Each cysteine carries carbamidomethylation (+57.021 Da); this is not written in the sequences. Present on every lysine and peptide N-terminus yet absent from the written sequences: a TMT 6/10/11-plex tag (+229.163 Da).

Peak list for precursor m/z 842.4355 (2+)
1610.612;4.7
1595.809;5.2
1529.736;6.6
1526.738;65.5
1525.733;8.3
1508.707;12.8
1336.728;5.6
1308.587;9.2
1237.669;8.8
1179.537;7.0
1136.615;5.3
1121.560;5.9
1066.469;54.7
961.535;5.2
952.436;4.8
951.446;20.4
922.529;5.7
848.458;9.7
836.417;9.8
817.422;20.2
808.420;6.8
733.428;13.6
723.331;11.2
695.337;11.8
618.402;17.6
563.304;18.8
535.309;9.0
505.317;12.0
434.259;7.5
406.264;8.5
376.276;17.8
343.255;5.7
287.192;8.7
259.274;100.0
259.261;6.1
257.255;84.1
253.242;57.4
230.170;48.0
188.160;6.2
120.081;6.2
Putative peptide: GFECLDDIEK (99%)
Mods: only the fixed ones
Monoisotopic mass: 1682.8591 Da
Precursor mass error: -1.6 ppm
Bonds covered: 9 of 9
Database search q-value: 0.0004
Species: Mytilus galloprovincialis
Residues the ladder does not order: none
Annotated peaks:
1610.612;4.7 = unassigned
1595.809;5.2 = unassigned
1529.736;6.6 = unassigned
1526.738;65.5 = unassigned
1525.733;8.3 = unassigned
1508.707;12.8 = unassigned
1336.728;5.6 = unassigned
1308.587;9.2 = b9
1237.669;8.8 = unassigned
1179.537;7.0 = b8
1136.615;5.3 = unassigned
1121.560;5.9 = y7
1066.469;54.7 = b7
961.535;5.2 = y6
952.436;4.8 = unassigned
951.446;20.4 = b6
922.529;5.7 = unassigned
848.458;9.7 = y5
836.417;9.8 = b5
817.422;20.2 = unassigned
808.420;6.8 = a5
733.428;13.6 = y4
723.331;11.2 = b4
695.337;11.8 = a4
618.402;17.6 = y3
563.304;18.8 = b3
535.309;9.0 = a3
505.317;12.0 = y2
434.259;7.5 = b2
406.264;8.5 = a2
376.276;17.8 = y1
343.255;5.7 = unassigned
287.192;8.7 = b1
259.274;100.0 = unassigned
259.261;6.1 = unassigned
257.255;84.1 = unassigned
253.242;57.4 = unassigned
230.170;48.0 = cleaved tag
188.160;6.2 = unassigned
120.081;6.2 = Imm-F

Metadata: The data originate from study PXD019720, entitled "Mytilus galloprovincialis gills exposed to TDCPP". The sample material stems from Mytilus galloprovincialis. Digestion of the proteins employed trypsin. MS/MS acquired on LTQ Orbitrap Elite.